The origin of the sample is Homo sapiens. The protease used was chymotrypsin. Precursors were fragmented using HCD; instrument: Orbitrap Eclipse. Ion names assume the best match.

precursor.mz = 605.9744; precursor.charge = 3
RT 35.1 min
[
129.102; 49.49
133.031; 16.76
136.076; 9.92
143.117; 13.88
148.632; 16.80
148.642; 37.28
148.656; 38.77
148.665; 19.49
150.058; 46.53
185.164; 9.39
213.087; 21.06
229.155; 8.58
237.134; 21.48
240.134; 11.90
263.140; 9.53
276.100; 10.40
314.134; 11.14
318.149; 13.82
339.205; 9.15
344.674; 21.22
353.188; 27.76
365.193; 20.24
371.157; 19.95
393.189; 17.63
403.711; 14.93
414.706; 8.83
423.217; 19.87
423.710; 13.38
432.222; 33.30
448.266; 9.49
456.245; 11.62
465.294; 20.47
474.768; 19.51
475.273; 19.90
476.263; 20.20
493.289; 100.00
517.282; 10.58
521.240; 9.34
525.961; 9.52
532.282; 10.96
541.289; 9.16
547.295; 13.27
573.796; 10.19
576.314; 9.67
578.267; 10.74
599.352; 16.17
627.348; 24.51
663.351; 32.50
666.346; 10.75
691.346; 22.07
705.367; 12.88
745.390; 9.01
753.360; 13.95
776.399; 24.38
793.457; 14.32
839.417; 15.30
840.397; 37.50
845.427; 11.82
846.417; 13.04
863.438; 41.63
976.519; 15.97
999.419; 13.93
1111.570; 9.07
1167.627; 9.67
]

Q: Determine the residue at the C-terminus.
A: Methionine, symbol M.

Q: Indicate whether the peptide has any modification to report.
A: Yes, the peptide carries oxidation on M14.

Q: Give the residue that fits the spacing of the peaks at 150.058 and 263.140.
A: The gap amounts to 113.082; the matching residue is leucine or isoleucine (L/I) at residue mass 113.084.

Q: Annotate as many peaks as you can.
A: y1 150.058; y2 263.140; y7 753.360; y8 840.397; b4 493.289; b6 705.367; b6^2 353.188; b7^2 403.711; b8 863.438; b8^2 432.222; b9 976.519; b10^2 532.282; y8-CH4SO 776.399; b2-NH3 240.134; b3-NH3 339.205; b4-H2O 475.273; b4-NH3 476.263; b6-NH3^2 344.674; b8-H2O 845.427; b8-NH3 846.417; b8-H2O^2 423.217; b8-NH3^2 423.710; a4 465.294; int(PD) 213.087; int(VH) 237.134; int(AM[+15.9949]G) 276.100; int(PDT) 314.134; int(M[+15.9949]GI) 318.149; int(QVH) 365.193; int(PDTG) 371.157

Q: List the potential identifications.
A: KQVHPDTGISSKAM[+15.9949]GIM [confident]

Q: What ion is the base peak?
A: m/z 493.289 is labelled b4, which refers to the first 4 residues (KQVH), charge 1+.

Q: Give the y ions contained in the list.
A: y1, y2, y7 and y8.

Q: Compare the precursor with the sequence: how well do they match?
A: The expected m/z is 605.9746, making the error -0.3 ppm.

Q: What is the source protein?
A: Histone H2B type 3-B (H2BC26, Q8N257), residues 47 to 63 (other genes whose proteins hold it: 13).